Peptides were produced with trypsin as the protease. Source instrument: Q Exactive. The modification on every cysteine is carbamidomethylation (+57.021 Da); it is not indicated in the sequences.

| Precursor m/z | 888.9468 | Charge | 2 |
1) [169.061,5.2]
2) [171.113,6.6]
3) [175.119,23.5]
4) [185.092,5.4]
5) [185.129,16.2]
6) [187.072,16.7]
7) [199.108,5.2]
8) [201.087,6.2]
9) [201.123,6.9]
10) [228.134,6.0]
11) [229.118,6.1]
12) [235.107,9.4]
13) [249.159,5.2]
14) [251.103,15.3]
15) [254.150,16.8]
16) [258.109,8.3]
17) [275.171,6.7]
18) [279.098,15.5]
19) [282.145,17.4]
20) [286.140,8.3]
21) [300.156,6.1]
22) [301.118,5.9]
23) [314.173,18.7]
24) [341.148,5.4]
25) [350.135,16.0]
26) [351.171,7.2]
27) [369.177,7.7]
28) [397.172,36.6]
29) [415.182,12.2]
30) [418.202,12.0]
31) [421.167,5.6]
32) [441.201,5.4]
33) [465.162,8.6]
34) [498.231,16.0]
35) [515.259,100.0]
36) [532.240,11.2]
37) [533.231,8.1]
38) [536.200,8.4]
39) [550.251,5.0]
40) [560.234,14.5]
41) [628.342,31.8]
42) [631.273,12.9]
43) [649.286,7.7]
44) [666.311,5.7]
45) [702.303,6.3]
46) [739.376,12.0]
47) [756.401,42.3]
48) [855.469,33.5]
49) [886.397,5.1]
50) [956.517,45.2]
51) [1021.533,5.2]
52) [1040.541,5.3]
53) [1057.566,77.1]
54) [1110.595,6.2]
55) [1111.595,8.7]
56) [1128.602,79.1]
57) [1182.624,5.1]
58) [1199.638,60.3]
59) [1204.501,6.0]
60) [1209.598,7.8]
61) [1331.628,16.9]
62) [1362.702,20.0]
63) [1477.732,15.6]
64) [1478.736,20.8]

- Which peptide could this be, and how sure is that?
  EGLDYAATTVQLPGGER
Confidence: very strong

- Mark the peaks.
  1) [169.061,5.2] [b2-H2O]
2) [171.113,6.6] [GL internal]
3) [175.119,23.5] [y1]
4) [185.092,5.4] [?]
5) [185.129,16.2] [?]
6) [187.072,16.7] [b2]
7) [199.108,5.2] [?]
8) [201.087,6.2] [?]
9) [201.123,6.9] [TV internal]
10) [228.134,6.0] [VQ internal]
11) [229.118,6.1] [LD internal]
12) [235.107,9.4] [YA internal]
13) [249.159,5.2] [?]
14) [251.103,15.3] [DY-CO internal]
15) [254.150,16.8] [?]
16) [258.109,8.3] [?]
17) [275.171,6.7] [?]
18) [279.098,15.5] [DY internal]
19) [282.145,17.4] [b3-H2O]
20) [286.140,8.3] [GLD internal]
21) [300.156,6.1] [b3]
22) [301.118,5.9] [?]
23) [314.173,18.7] [?]
24) [341.148,5.4] [PGGE internal]
25) [350.135,16.0] [DYA internal]
26) [351.171,7.2] [?]
27) [369.177,7.7] [?]
28) [397.172,36.6] [b4-H2O]
29) [415.182,12.2] [b4]
30) [418.202,12.0] [y4]
31) [421.167,5.6] [?]
32) [441.201,5.4] [?]
33) [465.162,8.6] [?]
34) [498.231,16.0] [y5-NH3]
35) [515.259,100.0] [y5]
36) [532.240,11.2] [?]
37) [533.231,8.1] [?]
38) [536.200,8.4] [?]
39) [550.251,5.0] [?]
40) [560.234,14.5] [b5-H2O]
41) [628.342,31.8] [y6]
42) [631.273,12.9] [b6-H2O]
43) [649.286,7.7] [b6]
44) [666.311,5.7] [?]
45) [702.303,6.3] [b7-H2O]
46) [739.376,12.0] [y14(2+)]
47) [756.401,42.3] [y7]
48) [855.469,33.5] [y8]
49) [886.397,5.1] [?]
50) [956.517,45.2] [y9]
51) [1021.533,5.2] [?]
52) [1040.541,5.3] [y10-NH3]
53) [1057.566,77.1] [y10]
54) [1110.595,6.2] [y11-H2O]
55) [1111.595,8.7] [?]
56) [1128.602,79.1] [y11]
57) [1182.624,5.1] [?]
58) [1199.638,60.3] [y12]
59) [1204.501,6.0] [?]
60) [1209.598,7.8] [?]
61) [1331.628,16.9] [?]
62) [1362.702,20.0] [y13]
63) [1477.732,15.6] [y14]
64) [1478.736,20.8] [y14 M+1]

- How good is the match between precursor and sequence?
  +5.7 ppm, based on a calculated m/z of 888.9418.